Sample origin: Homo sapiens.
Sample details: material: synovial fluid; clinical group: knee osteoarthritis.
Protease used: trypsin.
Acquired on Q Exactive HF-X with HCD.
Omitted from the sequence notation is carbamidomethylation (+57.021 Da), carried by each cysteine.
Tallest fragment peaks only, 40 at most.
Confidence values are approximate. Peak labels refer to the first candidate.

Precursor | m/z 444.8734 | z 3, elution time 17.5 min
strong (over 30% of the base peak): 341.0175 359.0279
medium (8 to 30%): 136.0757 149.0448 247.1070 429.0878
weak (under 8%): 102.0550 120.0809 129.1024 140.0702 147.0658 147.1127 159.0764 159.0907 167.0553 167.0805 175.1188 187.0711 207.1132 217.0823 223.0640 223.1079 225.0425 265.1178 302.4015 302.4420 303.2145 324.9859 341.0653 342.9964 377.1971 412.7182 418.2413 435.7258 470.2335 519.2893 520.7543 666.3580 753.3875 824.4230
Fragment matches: 147.11 [y1 +K], 303.21 [y2 +R], 418.24 [y3 +N[Deamidated]], 519.29 [y4 +T], 666.36 [y5 +F], 753.39 [y6 +S], 377.20 [y6^2], 824.42 [y7 +A], 412.72 [y7^2], 470.23 [y8^2 +D], 520.75 [y9^2 +T], 129.10 [y1-18], 102.06 [a1], 265.12 [a2], 120.08 [imm F], 136.08 [imm Y]
Putative IDs:
#1 EYTDASFTN[Deamidated]RK	almost certain
Mods: deamidation on N9
Calculated mass: 1331.5994 Da
Matched intensity: 19%
Organism: Homo sapiens
Residues the ladder does not order: E1-Y2